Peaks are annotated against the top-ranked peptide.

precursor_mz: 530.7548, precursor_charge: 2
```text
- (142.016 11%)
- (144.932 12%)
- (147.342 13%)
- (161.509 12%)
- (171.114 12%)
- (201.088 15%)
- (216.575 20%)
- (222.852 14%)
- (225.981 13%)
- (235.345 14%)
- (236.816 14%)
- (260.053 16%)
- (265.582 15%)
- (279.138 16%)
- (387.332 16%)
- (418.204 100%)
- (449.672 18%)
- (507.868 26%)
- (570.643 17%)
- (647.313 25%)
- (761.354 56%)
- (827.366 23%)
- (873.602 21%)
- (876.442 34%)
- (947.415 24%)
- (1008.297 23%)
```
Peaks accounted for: {"418.204": "y4+", "647.313": "y6+ +TQ", "761.354": "y7+ +N", "947.415": "y9+ +GE", "171.114": "b2+ +LG"}
Rank 1: LGENTQGEGR
Match probability: 0.99
Other contenders: nothing close
PTMs: none
Formula: C41H69N15O18
Calculated mass: 1059.4945 Da
Precursor error: +0.5 ppm
Cleavages seen: 5 of 9

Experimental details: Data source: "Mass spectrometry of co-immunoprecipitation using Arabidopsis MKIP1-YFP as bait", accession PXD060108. The origin of the sample is Arabidopsis thaliana. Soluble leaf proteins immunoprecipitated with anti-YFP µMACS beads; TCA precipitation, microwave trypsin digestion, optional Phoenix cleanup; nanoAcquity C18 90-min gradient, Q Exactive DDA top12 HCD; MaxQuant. The protein sample was treated with trypsin for digestion. The measurements were made on Q Exactive. Fragment m/z values are singly charged equivalents where a charge could be assigned, and as recorded otherwise.